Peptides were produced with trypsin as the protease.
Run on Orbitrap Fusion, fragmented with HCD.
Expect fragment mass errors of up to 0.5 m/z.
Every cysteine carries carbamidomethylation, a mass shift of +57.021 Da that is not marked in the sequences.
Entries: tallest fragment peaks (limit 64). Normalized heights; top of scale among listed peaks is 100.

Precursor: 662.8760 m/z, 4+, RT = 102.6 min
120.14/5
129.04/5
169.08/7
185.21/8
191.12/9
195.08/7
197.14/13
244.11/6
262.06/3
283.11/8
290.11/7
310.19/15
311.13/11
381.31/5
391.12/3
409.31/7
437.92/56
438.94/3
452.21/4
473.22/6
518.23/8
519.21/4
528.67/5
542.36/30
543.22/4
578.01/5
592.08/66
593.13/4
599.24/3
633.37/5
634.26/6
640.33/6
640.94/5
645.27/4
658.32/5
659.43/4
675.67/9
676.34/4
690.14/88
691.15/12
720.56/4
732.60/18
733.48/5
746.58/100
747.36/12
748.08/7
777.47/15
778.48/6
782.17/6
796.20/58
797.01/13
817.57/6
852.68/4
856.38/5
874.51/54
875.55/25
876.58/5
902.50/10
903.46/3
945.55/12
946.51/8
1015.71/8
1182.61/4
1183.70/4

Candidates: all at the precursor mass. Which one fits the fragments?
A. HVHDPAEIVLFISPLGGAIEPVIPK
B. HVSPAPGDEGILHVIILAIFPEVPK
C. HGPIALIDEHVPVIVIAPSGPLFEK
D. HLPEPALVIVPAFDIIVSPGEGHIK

HGPIALIDEHVPVIVIAPSGPLFEK, option C. b and y ions matched to peaks: 4 for A, 5 for B, 18 for C and 6 for D.

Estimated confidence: 98%
Assigned peaks: imm F 120.14, b2 195.08, b8^2 409.31, y8^2 437.92, b10^2 542.36, b11^2 592.08, y5 633.37, b12^2 640.33, b13^2 690.14, b14^2 746.58, y7 777.47, y7 iso1 778.48, b15^2 796.20, b8 817.57, y8 874.51, y8 iso1 875.55, y9 945.55, b11 1182.61